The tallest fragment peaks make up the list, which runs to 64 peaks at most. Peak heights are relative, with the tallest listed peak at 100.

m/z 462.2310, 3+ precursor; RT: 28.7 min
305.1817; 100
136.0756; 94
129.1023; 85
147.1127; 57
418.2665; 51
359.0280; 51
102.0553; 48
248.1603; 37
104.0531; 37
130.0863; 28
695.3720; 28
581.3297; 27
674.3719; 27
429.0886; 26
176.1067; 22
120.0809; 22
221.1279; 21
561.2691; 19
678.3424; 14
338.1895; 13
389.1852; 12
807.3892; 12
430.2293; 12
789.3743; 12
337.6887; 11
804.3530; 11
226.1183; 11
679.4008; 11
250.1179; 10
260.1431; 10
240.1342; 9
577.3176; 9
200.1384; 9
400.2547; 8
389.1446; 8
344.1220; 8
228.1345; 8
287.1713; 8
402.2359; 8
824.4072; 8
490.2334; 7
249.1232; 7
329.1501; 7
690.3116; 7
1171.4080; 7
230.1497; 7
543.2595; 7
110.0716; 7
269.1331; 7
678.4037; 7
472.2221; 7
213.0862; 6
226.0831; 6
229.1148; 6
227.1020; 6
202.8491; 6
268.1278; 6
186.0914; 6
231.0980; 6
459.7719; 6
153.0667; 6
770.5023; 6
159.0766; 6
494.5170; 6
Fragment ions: y1 +K 147.1127, y2 +T 248.1603, y3 +G 305.1817, y4 +L 418.2665, y5 +Y 581.3297, y6 +N 695.3720, y7 +E 824.4072, b2 +MK 260.1431, b3 +E 389.1852, b4 +T 490.2334, b5 +A 561.2691, b6 +E 690.3116, b7 +N 804.3530, y1-H2O 129.1023, y1-NH3 130.0863, y2-H2O 230.1497, y3-H2O 287.1713, y4-H2O 400.2547, y6-NH3 678.3424, y7-NH3 807.3892, b3-H2O 2+ 186.0914, b4-H2O 472.2221, b5-H2O 543.2595, internal GT 159.0766, internal ET-H2O 213.0862, internal ET 231.0980, internal KETA 430.2293, imm(E) 102.0553, imm(M) 104.0531, imm(Y) 136.0756
Interpretation: MKETAENYLGTK
Confidence in the match: confident, 99%
Competing matches: none found
PTMs: none
Calculated mass: 1383.6704 Da
Matched intensity: 66%
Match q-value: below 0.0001
Taxon: Dicentrarchus labrax
Precursor neutral mass: 1383.671 Da
Order not fixed by the main ion series: M1-K2

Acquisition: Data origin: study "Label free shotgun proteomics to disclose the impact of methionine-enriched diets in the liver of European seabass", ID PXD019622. The sample comes from Dicentrarchus labrax. Recorded for this sample: material: liver; time: 85 days of feeding. The proteins underwent trypsin digestion. Which instrument? Q Exactive.